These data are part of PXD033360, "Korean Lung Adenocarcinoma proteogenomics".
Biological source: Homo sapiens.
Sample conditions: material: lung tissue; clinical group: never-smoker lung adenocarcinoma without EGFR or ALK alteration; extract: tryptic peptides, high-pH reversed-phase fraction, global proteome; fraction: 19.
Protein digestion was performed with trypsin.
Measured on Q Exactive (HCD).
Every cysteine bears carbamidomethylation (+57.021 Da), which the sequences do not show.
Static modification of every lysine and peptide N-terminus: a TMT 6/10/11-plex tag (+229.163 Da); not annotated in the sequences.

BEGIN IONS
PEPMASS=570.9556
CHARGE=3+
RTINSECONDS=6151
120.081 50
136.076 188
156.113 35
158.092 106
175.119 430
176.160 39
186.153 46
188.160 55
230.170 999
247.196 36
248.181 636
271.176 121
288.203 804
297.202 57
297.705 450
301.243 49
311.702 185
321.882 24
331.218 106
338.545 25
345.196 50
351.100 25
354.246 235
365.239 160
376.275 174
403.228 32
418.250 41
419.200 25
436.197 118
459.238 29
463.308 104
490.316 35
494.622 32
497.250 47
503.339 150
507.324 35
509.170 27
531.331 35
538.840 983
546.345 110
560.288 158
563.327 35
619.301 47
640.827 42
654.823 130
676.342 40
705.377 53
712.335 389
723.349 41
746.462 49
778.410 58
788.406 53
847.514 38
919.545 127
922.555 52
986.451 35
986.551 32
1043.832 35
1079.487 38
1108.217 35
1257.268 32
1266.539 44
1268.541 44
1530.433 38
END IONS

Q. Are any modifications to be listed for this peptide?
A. Negative.

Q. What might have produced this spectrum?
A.
1. DNTYNRVSEDLR (0.99)

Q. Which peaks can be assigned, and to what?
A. {"immonium Y": 136.076, "y1-NH3": 158.092, "y1": 175.119, "whole tag": 230.170, "y2-NH3": 271.176, "y2": 288.203, "b1": 345.196, "y3": 403.228, "b2": 459.238, "b6++": 497.250, "b3": 560.288, "y5": 619.301, "b9++": 654.823, "b10++": 712.335, "b4": 723.349}

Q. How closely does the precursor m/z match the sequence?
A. The theoretical m/z is 570.9585, which gives an error of -5.0 ppm.

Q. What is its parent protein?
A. Fibrinogen alpha chain (FGA, P02671), residues 124 to 135.